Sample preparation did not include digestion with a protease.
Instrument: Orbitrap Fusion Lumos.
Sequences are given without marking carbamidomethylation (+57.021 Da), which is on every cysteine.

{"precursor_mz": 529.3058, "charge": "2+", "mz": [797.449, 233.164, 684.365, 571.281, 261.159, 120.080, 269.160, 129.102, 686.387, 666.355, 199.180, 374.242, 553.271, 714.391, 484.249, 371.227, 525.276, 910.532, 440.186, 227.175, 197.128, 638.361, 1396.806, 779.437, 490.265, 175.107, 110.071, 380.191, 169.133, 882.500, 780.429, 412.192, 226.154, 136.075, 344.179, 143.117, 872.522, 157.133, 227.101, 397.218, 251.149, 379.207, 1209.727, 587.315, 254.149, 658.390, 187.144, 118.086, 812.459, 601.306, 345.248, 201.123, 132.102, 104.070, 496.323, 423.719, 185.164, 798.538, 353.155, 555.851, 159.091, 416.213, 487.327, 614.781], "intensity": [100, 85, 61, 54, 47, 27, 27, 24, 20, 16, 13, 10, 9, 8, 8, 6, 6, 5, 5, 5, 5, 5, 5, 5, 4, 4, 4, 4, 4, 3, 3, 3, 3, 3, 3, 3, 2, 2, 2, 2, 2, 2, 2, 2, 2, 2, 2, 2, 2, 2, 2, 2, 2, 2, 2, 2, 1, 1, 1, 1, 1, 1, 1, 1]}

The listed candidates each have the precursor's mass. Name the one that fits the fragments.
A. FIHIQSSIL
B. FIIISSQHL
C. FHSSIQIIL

FIIISSQHL (B).

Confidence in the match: 0.99
Explained peaks: 132.102 y1, 269.160 y2, 397.218 y3, 484.249 y4, 571.281 y5, 684.365 y6, 797.449 y7, 910.532 y8, 261.159 b2, 374.242 b3, 487.327 b4, 251.149 y2-18, 379.207 y3-18, 380.191 y3-17, 553.271 y5-18, 666.355 y6-18, 779.437 y7-18, 780.429 y7-17, 233.164 a2, 199.180 int. II-28, 201.123 int. IS, 227.175 int. II, 353.155 int. SQH, 416.213 int. ISSQ, 440.186 int. SSQH, 110.071 H immonium, 120.080 F immonium